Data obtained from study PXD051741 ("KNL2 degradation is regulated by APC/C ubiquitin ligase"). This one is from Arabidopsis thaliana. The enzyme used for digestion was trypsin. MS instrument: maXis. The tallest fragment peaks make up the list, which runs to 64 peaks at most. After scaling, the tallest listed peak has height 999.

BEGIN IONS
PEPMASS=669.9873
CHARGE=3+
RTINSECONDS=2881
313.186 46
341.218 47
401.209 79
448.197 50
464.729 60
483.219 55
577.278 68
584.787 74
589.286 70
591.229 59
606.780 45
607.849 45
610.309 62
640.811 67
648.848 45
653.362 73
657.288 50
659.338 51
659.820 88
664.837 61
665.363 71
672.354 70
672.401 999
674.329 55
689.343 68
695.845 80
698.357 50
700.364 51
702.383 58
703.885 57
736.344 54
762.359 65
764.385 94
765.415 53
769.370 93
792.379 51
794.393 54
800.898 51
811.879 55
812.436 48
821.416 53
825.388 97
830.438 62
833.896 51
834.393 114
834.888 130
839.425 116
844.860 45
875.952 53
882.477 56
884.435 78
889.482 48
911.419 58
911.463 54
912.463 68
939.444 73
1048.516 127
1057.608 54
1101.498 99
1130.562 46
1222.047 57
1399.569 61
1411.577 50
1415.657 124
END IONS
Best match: GGNIEFENVHFSYLPER, very likely, 90%
Elemental formula: C91H130N24O28
Observed mass: 2006.940 Da
Explained peaks: 401.209 (y3) | 657.288 (b12-18^2) | 659.338 (y5-18) | 695.845 (y11^2) | 764.385 (y6) | 769.370 (y12^2) | 825.388 (y13-17^2) | 833.896 (y13^2) | 911.463 (y7) | 1048.516 (y8) | 1130.562 (y9-17)